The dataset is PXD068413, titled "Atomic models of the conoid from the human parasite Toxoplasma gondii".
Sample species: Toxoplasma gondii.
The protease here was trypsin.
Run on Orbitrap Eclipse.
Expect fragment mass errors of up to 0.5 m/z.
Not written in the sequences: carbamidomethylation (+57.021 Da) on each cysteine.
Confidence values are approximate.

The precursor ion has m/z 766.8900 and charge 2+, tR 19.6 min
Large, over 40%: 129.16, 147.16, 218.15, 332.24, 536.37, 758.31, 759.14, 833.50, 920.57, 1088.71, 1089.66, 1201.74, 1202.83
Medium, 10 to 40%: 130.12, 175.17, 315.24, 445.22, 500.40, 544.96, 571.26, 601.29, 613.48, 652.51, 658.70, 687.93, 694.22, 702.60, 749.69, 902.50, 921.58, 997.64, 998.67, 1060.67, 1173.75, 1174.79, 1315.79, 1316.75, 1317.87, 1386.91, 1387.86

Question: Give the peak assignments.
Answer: 147.16 is y_1 +K, 218.15 is y_2 +A, 332.24 is y_3 +N, 445.22 is y_4 +L, 613.48 is y_6 +PA, 997.64 is y_10, 702.60 is y_13++ +YSR, 536.37 is b_4, 833.50 is b_7 +PAE, 920.57 is b_8 +S, 1088.71 is b_10 +PA, 544.96 is b_10++, 1201.74 is b_11 +L, 1315.79 is b_12 +N, 658.70 is b_12++, 694.22 is b_13++ +A, 129.16 is y_1-H2O, 315.24 is y_3-NH3, 902.50 is b_8-H2O, 1060.67 is a_10, 1386.91 is b_13 or y_13-NH3, 758.31 is prec-H2O++, 921.58 is b_8 isotope, 1089.66 is b_10 isotope, 1202.83 is b_11 isotope

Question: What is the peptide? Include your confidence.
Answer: EYSRPAESPALNAK [99%]

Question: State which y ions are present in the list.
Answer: y1, y2, y3, y4, y6, y10 and y13.

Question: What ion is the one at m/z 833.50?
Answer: m/z 833.50 corresponds to b_7, i.e. the first 7 residues (EYSRPAE), charge 1+.